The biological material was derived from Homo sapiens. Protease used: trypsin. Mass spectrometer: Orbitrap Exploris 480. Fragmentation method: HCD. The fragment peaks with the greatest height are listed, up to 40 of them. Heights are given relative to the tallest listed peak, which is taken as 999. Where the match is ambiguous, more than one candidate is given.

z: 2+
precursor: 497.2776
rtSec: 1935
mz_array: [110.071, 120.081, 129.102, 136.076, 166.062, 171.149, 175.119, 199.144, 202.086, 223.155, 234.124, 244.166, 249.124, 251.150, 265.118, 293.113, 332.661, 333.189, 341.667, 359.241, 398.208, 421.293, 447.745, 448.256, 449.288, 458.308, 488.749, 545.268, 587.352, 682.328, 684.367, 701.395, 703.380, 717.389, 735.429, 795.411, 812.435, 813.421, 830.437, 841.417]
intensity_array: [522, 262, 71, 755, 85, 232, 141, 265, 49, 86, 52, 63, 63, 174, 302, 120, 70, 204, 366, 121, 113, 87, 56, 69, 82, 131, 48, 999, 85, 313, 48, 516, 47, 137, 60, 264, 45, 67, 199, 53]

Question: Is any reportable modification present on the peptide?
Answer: No modifications to list.

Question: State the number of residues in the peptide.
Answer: It contains 9 residues.

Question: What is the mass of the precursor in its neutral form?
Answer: Take the m/z, subtract 1.00728, multiply what remains by 2, and you get 992.541 Da.

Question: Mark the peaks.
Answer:
175.119,y1 +R
333.189,y3 +TG
545.268,y5 +PD
682.328,y6 +H
341.667,y6++
795.411,y7 +I
398.208,y7++
447.745,y8++ +V
199.144,b2 +VV
449.288,b4 +IH
332.661,y6-H2O++
171.149,a2
421.293,a4
223.155,IH-CO internal
251.150,IH internal
110.071,immonium H

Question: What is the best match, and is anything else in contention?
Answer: VVIHPDTGR (99%)

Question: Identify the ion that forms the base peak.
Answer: m/z 545.268 is due to y5, that is, the last 5 residues (PDTGR), charge 1+.

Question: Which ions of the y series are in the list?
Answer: y1, y3, y5, y6, y7 and y8.

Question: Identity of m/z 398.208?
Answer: At m/z 398.208: y7++, corresponding to the last 7 residues (IHPDTGR), charge 2+.

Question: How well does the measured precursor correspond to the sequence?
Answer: Taking 497.2774 as the calculated m/z, the error equals +0.3 ppm.